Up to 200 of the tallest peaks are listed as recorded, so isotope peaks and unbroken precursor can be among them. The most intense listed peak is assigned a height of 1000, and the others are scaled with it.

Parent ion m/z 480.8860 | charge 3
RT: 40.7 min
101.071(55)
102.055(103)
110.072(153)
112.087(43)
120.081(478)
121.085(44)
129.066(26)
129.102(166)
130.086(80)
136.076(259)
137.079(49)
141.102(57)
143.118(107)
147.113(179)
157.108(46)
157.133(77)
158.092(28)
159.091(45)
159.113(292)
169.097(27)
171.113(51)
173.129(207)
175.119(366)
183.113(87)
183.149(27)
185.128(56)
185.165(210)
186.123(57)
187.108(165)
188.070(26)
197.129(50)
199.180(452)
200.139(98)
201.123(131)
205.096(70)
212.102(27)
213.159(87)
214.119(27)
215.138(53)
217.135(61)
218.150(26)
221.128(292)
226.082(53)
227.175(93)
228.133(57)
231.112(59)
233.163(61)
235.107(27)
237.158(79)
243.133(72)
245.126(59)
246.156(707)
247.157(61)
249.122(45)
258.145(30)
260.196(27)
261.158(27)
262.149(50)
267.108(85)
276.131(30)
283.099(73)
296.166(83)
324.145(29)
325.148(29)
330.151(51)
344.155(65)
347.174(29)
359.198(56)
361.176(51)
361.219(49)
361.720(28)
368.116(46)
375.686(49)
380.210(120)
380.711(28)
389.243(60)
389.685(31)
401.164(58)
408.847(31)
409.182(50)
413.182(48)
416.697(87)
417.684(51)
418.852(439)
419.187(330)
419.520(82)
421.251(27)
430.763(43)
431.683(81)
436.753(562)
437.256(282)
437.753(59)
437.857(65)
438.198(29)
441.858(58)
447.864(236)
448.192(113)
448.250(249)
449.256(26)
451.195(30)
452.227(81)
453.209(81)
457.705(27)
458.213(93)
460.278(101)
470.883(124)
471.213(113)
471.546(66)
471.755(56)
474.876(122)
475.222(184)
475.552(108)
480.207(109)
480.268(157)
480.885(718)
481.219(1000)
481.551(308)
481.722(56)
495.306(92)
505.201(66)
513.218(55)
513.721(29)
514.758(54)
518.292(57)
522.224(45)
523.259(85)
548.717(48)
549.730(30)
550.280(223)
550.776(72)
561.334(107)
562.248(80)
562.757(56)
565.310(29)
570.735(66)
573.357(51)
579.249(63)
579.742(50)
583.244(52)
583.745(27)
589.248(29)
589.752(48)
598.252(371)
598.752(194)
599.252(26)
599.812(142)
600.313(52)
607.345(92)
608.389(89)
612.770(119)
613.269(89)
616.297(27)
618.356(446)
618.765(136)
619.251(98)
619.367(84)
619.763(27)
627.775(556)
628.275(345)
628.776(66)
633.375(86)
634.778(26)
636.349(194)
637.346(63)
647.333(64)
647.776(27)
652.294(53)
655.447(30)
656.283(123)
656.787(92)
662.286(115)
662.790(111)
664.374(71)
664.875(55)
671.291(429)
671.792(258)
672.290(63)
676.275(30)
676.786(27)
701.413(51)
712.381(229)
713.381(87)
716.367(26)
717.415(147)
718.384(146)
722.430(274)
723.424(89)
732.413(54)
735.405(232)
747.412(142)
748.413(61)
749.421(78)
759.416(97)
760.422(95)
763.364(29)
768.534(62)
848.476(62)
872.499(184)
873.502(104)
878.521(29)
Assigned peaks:
mz,ion
112.09,immonium R-17
120.08,immonium F
121.09,immonium F isotope
157.11,y1-18
158.09,y1-17
159.11,a2
169.10,b2-18
175.12,y1
187.11,b2
246.16,y2
247.16,y2 isotope
325.15,y6-17^2
344.16,y3-17
418.85,y11^3
419.19,y11^3 isotope
419.52,y11^3 2nd isotope
447.86,y12^3
480.89,prec^3
481.22,prec^3 isotope
481.55,prec^3 2nd isotope
513.22,y9-18^2
513.72,y9-18^2 isotope
522.22,y9^2
570.74,y10-17^2
579.25,y10^2
618.77,y11-18^2
627.78,y11^2
628.28,y11^2 isotope
628.78,y11^2 2nd isotope
662.29,y12-18^2
662.79,y12-18^2 isotope
671.29,y12^2
671.79,y12^2 isotope
672.29,y12^2 2nd isotope
Shortlist: {"VSPNEIPSAFDAR with a calcium ion in place of two protons (+37.947 Da); the site is not settled": "low, 40%"}
Observed mass: 1439.636 Da

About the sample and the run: Species: Psylliodes chrysocephalus. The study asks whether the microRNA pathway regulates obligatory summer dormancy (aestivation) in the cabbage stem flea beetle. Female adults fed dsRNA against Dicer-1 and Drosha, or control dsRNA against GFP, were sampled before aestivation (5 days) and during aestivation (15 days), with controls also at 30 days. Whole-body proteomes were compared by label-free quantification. Sample conditions: material: whole body, adult females (pool of 4). Protease used: trypsin. MS instrument: Q Exactive | fragmentation: HCD.